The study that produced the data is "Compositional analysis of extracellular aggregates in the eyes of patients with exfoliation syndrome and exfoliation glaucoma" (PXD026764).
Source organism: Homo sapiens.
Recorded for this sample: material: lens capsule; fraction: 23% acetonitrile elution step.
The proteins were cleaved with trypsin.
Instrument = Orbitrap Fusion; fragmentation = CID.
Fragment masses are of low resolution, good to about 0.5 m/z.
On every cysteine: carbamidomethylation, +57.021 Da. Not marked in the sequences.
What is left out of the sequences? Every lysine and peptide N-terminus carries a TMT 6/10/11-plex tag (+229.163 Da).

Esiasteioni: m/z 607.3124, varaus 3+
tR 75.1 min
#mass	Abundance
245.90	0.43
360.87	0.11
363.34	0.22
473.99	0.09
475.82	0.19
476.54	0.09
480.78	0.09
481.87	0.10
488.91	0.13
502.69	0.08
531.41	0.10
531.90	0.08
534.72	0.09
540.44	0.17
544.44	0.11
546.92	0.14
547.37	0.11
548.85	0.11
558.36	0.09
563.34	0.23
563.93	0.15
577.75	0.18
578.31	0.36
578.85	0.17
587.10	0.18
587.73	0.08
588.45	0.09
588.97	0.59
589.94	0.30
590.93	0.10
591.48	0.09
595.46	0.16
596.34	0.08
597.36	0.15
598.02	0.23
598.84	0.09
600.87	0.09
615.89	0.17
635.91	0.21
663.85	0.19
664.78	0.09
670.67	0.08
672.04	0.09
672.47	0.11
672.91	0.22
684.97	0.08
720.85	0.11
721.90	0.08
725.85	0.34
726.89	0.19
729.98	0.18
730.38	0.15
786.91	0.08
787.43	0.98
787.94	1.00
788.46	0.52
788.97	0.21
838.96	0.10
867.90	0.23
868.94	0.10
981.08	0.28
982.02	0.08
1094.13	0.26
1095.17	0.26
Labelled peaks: y2 (245.90); y3 (360.87); y6++ (363.34); y4 (475.82); y8++ (476.54); y13+++ or b7-H2O++ (481.87); b3-NH3 (531.90); b8++ (547.37); b3 (548.85); y5 (588.97); y5 13C (589.94); b9++ (615.89); y11++ or a4 (635.91); b10++ (672.47); b5 (720.85); b11++ (729.98); b12++ (787.94); y7 (838.96); b6 (867.90); b6 13C (868.94); b7 (981.08); b7 13C (982.02); b8 (1094.13)
Candidate peptides:
- FGDDGFLIHLDN(+0.98)AR - probable, 95%
PTMs: deamidation on N12
Formula: C79[13C]4H123N20[15N]O25
Calculated monoisotopic mass: 1818.9104 Da
Precursor error: +2.8 ppm
Backbone bonds with an ion: 9 of 13
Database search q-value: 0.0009
Organism: Homo sapiens
Precursor neutral mass: 1818.915 Da
Order taken from the database: F1-D3, D4-G5, A13-R14